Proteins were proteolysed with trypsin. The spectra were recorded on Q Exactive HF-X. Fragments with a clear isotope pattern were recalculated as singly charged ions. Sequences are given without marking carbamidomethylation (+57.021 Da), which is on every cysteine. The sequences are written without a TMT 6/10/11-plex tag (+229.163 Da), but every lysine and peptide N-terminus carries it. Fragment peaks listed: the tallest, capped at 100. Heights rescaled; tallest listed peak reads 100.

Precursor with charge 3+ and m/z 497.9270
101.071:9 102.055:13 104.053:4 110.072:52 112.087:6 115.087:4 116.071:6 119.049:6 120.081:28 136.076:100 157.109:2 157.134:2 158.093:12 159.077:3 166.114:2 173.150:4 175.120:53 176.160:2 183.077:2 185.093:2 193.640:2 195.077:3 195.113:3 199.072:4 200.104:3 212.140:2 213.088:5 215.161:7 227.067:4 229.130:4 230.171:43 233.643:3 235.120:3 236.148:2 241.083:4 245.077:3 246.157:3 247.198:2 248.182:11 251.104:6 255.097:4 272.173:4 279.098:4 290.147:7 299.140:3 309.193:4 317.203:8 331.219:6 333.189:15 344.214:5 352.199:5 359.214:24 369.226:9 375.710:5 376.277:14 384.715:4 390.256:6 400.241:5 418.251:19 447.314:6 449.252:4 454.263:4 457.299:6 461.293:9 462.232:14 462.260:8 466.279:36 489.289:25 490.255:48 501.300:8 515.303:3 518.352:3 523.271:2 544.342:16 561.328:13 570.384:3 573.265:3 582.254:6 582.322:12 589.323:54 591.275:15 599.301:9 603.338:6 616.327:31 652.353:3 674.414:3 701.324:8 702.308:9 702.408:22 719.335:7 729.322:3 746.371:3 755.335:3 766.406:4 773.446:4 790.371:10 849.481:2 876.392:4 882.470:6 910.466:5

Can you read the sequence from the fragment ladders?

The precursor m/z of 497.9270 at charge 3+ translates to a neutral mass of 1490.759 Da.

The y series is read from the C-terminus and starts from water plus a proton (19.018):
y1 175.120: +156.102 = R
y2 246.157: +71.037 = A
y3 333.189: +87.032 = S
y4 462.232: +129.043 = E
y5 591.275: +129.043 = E
y6 719.335: +128.060 = Q
y7 790.371: +71.036 = A
End of the y ladder to MH+: 701.40 = an unassigned stretch

b series | from N-terminus | start H+ (1.007):
b1 359.214: +358.207 = E with the terminal +229.16
b2 490.255: +131.041 = M
b3 589.323: +99.068 = V
b4 702.408: +113.085 = L/I
b5 773.446: +71.038 = A

Result: EMVLAQEESAR, 1490.760 Da (calculated). The masses do not tell L from I, so that choice is not read from the ladders.

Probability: 0.99
Ion assignments:
175.120: y1
246.157: y2
333.189: y3
462.232: y4
591.275: y5
719.335: y6
790.371: y7
359.214: b1
490.255: b2
589.323: b3
702.408: b4
773.446: b5
157.109: y1-H2O
158.093: y1-NH3
229.130: y2-NH3
573.265: y5-H2O
701.324: y6-H2O
702.308: y6-NH3
331.219: a1
462.260: a2
561.328: a3
674.414: a4
101.071: Q immonium
102.055: E immonium
104.053: M immonium
112.087: R-NH3 immonium
230.171: cleaved tag